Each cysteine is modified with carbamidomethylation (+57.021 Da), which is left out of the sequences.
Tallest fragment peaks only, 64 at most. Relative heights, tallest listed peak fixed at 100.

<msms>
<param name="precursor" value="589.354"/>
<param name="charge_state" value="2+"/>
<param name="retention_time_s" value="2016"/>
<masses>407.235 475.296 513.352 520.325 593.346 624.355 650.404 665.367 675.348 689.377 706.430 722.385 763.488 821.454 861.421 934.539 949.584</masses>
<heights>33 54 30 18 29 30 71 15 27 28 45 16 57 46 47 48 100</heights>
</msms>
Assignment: DISVLHGVLPK
Conf.: very strong
Modified residues: none
Elemental formula: C54H92N14O15
Share of listed intensity explained: 59%
Backbone bonds with an ion: 7 of 10
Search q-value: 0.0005
Explained peaks: 475.296 [y_9++] | 650.404 [y_6] | 665.367 [b_6] | 722.385 [b_7] | 763.488 [y_7] | 821.454 [b_8] | 934.539 [b_9] | 949.584 [y_9]

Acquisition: The origin of the sample is Arabidopsis thaliana. Sample details: strain: Col-0; time: 2.5 weeks growth; medium: soil, 16 hour photoperiod. The protease used was trypsin. Instrument of acquisition: Q Exactive.